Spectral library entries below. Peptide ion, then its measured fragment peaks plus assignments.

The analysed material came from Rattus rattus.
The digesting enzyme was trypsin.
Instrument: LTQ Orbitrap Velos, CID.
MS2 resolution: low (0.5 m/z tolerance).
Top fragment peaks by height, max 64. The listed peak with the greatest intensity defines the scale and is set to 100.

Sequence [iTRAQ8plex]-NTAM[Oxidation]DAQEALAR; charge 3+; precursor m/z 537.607
* 175.10 6 y1
* 219.17 4
* 246.23 12 y2
* 281.12 58
* 282.13 73
* 287.25 12
* 296.31 10 b3(2+)
* 300.19 6
* 305.27 4
* 334.28 5
* 335.24 5
* 338.24 8
* 342.19 5 y3-NH3
* 344.48 5 y6(2+)
* 359.34 17 y3
* 360.51 7
* 369.65 10
* 370.57 5
* 416.15 12
* 418.46 19
* 419.35 14
* 427.41 27 b5(2+)
* 430.36 33 y4
* 431.35 7 y4 iso1
* 449.10 4
* 451.40 12
* 453.63 10
* 454.43 8
* 462.85 32 b6(2+)
* 470.40 4
* 473.84 7
* 476.29 6
* 485.59 5
* 501.48 6
* 502.34 28
* 503.45 15
* 504.13 100
* 505.11 5
* 510.88 57 y9(2+)
* 559.30 38 y5
* 560.40 10 y5 iso1
* 573.42 5 b3-H2O
* 579.61 10
* 580.38 7
* 582.46 9 b8-H2O(2+)
* 591.39 100 b3 or b8(2+)
* 592.36 9
* 598.37 5
* 617.92 10 b9-H2O(2+)
* 626.94 44 b9(2+)
* 665.42 5
* 683.48 35 b10(2+)
* 687.47 52 y6
* 688.42 18 y6 iso1
* 719.07 17 b11(2+)
* 738.46 8 b4
* 758.49 5 y7
* 853.49 10 b5
* 854.45 4 b5 iso1
* 873.53 13 y8
* 874.54 5 y8 iso1
* 924.47 10 b6
* 1020.52 27 y9
* 1021.54 12 y9 iso1
Estimated probability: 0.99

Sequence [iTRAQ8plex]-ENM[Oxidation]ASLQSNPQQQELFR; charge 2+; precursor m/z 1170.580
* 434.28 6 b1
* 435.33 3
* 548.26 4 b2
* 564.39 2 y4
* 631.36 5
* 692.52 3 y5
* 702.45 4
* 766.41 2 b4
* 771.45 2
* 789.48 3
* 803.55 2
* 820.45 3 y6
* 853.48 2
* 884.40 2
* 902.64 3
* 948.61 3
* 966.46 3 b6
* 1028.58 2 y8-NH3
* 1030.61 7
* 1031.56 2
* 1045.57 28 y8
* 1046.57 16 y8 iso1
* 1047.65 4
* 1094.57 3 b7
* 1095.49 2 b7 iso1
* 1117.59 3
* 1121.34 4
* 1122.17 3
* 1129.93 14
* 1130.67 18
* 1138.86 100
* 1139.59 26
* 1142.54 3 y9-NH3
* 1143.58 2 y9-NH3 iso1
* 1214.67 3
* 1231.61 10
* 1232.56 7
* 1246.57 12 y10
* 1247.62 9 y10 iso1
* 1248.65 2
* 1295.63 8 b9
* 1296.59 5 b9 iso1
* 1357.64 4 y11-NH3
* 1358.59 3 y11-NH3 iso1
* 1374.66 7
* 1375.61 6
* 1376.59 2
* 1487.69 5 y12
* 1488.79 4 y12 iso1
* 1489.81 2
* 1574.73 6 y13
* 1575.70 6 y13 iso1
* 1645.73 5 y14
* 1646.74 4 y14 iso1
* 1728.69 2
* 1729.82 3
* 1842.91 6
* 1843.90 7
* 1844.92 3
* 1906.88 3 y16
* 1907.97 4
* 1971.73 3
* 1972.93 4
* 1973.87 2
Estimated probability: 0.99

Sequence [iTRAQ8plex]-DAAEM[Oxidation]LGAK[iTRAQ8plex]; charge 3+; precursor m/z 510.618
* 169.11 6
* 197.12 5
* 201.17 3
* 219.21 3
* 261.54 3
* 277.16 8
* 290.31 3
* 305.29 5
* 346.78 10 y4(2+)
* 348.39 3
* 410.73 16 b5-H2O(2+)
* 411.48 7
* 419.93 99 b5(2+)
* 420.99 6
* 428.39 3
* 429.28 2
* 450.41 4
* 451.40 72 y1
* 452.38 9 y1 iso1
* 453.29 5
* 462.39 11
* 463.47 3
* 467.17 10 b6-H2O(2+)
* 469.39 4
* 472.99 8
* 475.67 6
* 476.41 42 b6(2+)
* 478.42 9
* 483.30 4
* 484.83 2 y6(2+)
* 521.21 3
* 522.33 51 y2
* 523.36 7 y2 iso1
* 528.28 4
* 534.11 3
* 540.39 32 b8(2+)
* 561.42 5 y3-H2O
* 562.31 19 b3
* 563.33 3 b3 iso1
* 578.49 5
* 579.41 100 y3
* 580.35 18 y3 iso1
* 607.29 4
* 613.46 11
* 647.46 4
* 654.48 3
* 655.58 7
* 656.59 11
* 685.30 8
* 691.42 17 b4
* 692.48 17
* 693.56 5
* 736.48 3
* 759.39 5
* 820.47 14 b5-H2O
* 821.47 4 b5-H2O iso1
* 823.44 37
* 824.44 11
* 837.45 3
* 838.45 61 b5
* 839.46 15
* 846.55 3
* 922.48 3
* 951.54 4
Estimated probability: 0.95